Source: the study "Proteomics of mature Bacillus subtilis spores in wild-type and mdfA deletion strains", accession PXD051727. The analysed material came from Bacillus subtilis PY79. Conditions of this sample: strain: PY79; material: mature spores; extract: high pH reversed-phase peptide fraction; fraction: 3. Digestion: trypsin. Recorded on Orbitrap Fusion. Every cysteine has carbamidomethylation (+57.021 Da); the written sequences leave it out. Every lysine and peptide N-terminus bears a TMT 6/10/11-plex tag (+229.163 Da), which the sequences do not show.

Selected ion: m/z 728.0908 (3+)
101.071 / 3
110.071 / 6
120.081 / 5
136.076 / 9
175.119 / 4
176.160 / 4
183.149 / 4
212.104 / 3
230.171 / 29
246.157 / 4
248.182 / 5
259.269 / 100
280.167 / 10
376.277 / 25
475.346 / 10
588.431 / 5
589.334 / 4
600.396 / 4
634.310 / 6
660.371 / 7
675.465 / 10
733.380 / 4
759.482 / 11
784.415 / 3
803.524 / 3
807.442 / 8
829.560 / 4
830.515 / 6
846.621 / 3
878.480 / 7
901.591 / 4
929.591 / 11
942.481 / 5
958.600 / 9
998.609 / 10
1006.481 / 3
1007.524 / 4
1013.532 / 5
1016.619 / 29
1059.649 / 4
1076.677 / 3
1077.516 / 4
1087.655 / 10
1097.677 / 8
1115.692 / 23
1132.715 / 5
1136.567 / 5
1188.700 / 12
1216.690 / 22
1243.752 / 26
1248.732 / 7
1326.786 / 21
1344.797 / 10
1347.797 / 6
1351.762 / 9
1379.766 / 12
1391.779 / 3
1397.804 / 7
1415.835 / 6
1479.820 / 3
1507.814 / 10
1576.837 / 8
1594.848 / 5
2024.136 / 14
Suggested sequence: EKIEEEYQSLVK (99%)
Calculated mass: 2181.2501 Da
Precursor error: +0.2 ppm
Backbone bonds with an ion: 9 of 11
Protein match: DNA gyrase subunit A (gyrA, P05653)
Location: 438-449
Protein's organism: Bacillus subtilis
Neutral mass: 2181.251 Da
Order taken from the database: E1-I3
Ions assigned:
101.071 / 3 = Q immonium
110.071 / 6 = ?
120.081 / 5 = ?
136.076 / 9 = Y immonium
175.119 / 4 = ?
176.160 / 4 = ?
183.149 / 4 = ?
212.104 / 3 = ?
230.171 / 29 = intact tag
246.157 / 4 = ?
248.182 / 5 = ?
259.269 / 100 = ?
280.167 / 10 = ?
376.277 / 25 = y1
475.346 / 10 = y2
588.431 / 5 = y3
589.334 / 4 = ?
600.396 / 4 = int(KIE)
634.310 / 6 = ?
660.371 / 7 = ?
675.465 / 10 = y4
733.380 / 4 = ?
759.482 / 11 = ?
784.415 / 3 = ?
803.524 / 3 = y5
807.442 / 8 = ?
829.560 / 4 = b3
830.515 / 6 = ?
846.621 / 3 = ?
878.480 / 7 = ?
901.591 / 4 = ?
929.591 / 11 = ?
942.481 / 5 = ?
958.600 / 9 = b4
998.609 / 10 = ?
1006.481 / 3 = ?
1007.524 / 4 = ?
1013.532 / 5 = ?
1016.619 / 29 = ?
1059.649 / 4 = a5
1076.677 / 3 = ?
1077.516 / 4 = ?
1087.655 / 10 = b5
1097.677 / 8 = ?
1115.692 / 23 = ?
1132.715 / 5 = ?
1136.567 / 5 = ?
1188.700 / 12 = a6
1216.690 / 22 = b6
1243.752 / 26 = ?
1248.732 / 7 = ?
1326.786 / 21 = ?
1344.797 / 10 = ?
1347.797 / 6 = ?
1351.762 / 9 = a7
1379.766 / 12 = b7
1391.779 / 3 = ?
1397.804 / 7 = ?
1415.835 / 6 = ?
1479.820 / 3 = a8
1507.814 / 10 = b8
1576.837 / 8 = b9-H2O
1594.848 / 5 = b9
2024.136 / 14 = ?